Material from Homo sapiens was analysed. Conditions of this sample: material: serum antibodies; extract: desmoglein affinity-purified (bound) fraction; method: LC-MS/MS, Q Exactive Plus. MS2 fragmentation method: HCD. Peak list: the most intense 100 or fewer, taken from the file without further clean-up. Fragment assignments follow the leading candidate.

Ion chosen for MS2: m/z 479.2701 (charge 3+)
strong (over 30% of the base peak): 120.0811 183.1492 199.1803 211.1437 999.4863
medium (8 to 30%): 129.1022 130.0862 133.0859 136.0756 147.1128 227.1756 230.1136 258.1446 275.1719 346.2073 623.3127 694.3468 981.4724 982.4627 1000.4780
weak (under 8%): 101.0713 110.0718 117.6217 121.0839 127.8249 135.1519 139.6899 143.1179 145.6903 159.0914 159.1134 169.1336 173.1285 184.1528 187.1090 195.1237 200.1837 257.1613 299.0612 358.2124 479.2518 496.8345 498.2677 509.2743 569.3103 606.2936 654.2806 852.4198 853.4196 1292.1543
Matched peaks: 147.1128 y1, 275.1719 y2, 346.2073 y3, 509.2743 y4, 623.3127 y5, 694.3468 y6, 852.4198 y8, 999.4863 y9, 227.1756 b2, 129.1022 y1-H2O, 130.0862 y1-NH3, 257.1613 y2-H2O, 258.1446 y2-NH3, 606.2936 y5-NH3, 981.4724 y9-H2O, 982.4627 y9-NH3, 199.1803 a2, 183.1492 IP-CO internal, 211.1437 IP internal, 230.1136 GTA internal, 358.2124 PIF internal, 101.0713 immonium Q, 120.0811 immonium F, 136.0756 immonium Y, 121.0839 immonium F 13C, 184.1528 IP-CO internal 13C, 200.1837 a2 13C, 853.4196 y8 13C
Peptide matches:
1. IIPIFGTANYAQK, near certain, 99%
Mods: none
Elemental formula: C68H106N16O18
Calculated mass: 1434.7871 Da
Matched intensity: 84%